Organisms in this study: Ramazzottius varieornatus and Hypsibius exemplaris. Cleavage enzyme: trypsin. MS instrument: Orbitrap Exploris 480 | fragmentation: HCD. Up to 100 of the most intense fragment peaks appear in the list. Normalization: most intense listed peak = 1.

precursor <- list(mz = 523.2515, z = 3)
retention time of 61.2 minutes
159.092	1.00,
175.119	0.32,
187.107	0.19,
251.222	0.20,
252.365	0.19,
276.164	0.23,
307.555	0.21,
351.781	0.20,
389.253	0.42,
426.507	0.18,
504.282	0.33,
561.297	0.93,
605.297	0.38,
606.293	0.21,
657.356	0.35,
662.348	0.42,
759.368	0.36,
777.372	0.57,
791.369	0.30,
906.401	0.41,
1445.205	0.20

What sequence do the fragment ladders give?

Charge 3+ and m/z 523.2515 put the neutral mass of the precursor at 1566.733 Da.

Stepping through the y ions from the C-terminus, beginning from water plus a proton (19.018):
y1 175.119: +156.101 = R
y2 276.164: +101.045 = T
y3 389.253: +113.089 = L/I
y4 504.282: +115.029 = D
y5 561.297: +57.015 = G
y6 662.348: +101.051 = T
y7 777.372: +115.024 = D
Step from the last y ion to MH+: 790.37 = a gap (residues unknown)

b series, reading in from the N-terminus, initial value a proton (1.007):
b ion 605.297: +604.290 = a gap (residues unknown)
b ion 791.369: +186.072 = W
b ion 906.401: +115.032 = D

Reading, N- to C-terminus: [gap 604.290]WDTGDLTR (unresolved stretches are given as masses). Any L could be I.

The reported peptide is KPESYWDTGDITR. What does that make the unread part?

- KPESY: calculated 604.286, observed 604.290
Total: 1566.731 Da calculated, 1566.733 Da from the precursor.

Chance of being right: 0.99
Fragment ions: 159.092 -> W immonium, 175.119 -> y1+, 276.164 -> y2+, 389.253 -> y3+, 504.282 -> y4+, 561.297 -> y5+, 605.297 -> b5+, 662.348 -> y6+, 759.368 -> y7-H2O+, 777.372 -> y7+, 791.369 -> b6+, 906.401 -> b7+